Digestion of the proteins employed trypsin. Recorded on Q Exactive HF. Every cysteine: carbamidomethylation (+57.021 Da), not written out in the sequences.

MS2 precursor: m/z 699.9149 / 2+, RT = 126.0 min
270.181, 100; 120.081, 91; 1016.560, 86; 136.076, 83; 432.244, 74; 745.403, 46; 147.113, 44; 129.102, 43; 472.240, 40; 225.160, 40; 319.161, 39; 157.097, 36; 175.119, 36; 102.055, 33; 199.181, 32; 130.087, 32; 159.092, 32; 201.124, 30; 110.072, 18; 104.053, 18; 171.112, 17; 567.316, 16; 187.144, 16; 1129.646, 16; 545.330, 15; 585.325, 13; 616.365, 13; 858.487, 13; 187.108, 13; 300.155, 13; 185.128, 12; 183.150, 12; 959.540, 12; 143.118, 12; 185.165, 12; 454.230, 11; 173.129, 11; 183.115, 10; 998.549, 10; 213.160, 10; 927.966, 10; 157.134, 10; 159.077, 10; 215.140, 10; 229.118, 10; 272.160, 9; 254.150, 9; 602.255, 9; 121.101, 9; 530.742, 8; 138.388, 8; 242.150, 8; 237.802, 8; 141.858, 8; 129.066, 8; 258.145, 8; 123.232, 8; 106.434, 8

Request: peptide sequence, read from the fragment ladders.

The precursor is at m/z 699.9149, its charge is 2+, and its neutral mass is 1397.815 Da.

The y ions, taken from the C-terminus, build up from water plus a proton (19.018):
y1 147.113: +128.095 = K
y3 319.161: +172.048 = maybe D + G; order not shown
y4 432.244: +113.083 = L/I
y5 545.330: +113.086 = L/I
y6 616.365: +71.035 = A
y7 745.403: +129.038 = E
y8 858.487: +113.084 = L/I
y9 959.540: +101.053 = T
y10 1016.560: +57.020 = G
y11 1129.646: +113.086 = L/I
Taking the last y ion from MH+ leaves 269.18 = maybe L/I + R; order not shown

b series from the N-terminal end, starting value H+ (1.007):
b? 157.097: +156.090 = maybe R, or G + V; order not shown
b? 270.181: +113.084 = L/I

Together the steps give [156.090]LLGTLEALL[172.048]K, with each open stretch written as its mass. I and L are not distinguished.

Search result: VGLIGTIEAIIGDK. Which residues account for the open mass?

VG weighs 156.090, for the gap of 156.090.
GD weighs 172.048, for the gap of 172.048.
Whole peptide: calculated 1397.813 Da, measured 1397.815.

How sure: near certain
Fragment annotation: imm E = 102.055, a(2)+ = 129.102, y(1)-NH3+ = 130.087, int GL-CO = 143.118, y(1)+ = 147.113, b(2)+ = 157.097, int AI-CO = 157.134, int GT = 159.077, int GL = 171.112, int AI = 185.128, int TI-CO = 187.144, int TI = 215.140, int IGT-H2O = 254.150, b(3)+ = 270.181, int IGT = 272.160, y(3)+ = 319.161, y(4)+ = 432.244, y(5)+ = 545.330, y(6)+ = 616.365, y(7)+ = 745.403, y(8)+ = 858.487, y(9)+ = 959.540, y(10)-H2O+ = 998.549, y(10)+ = 1016.560, y(11)+ = 1129.646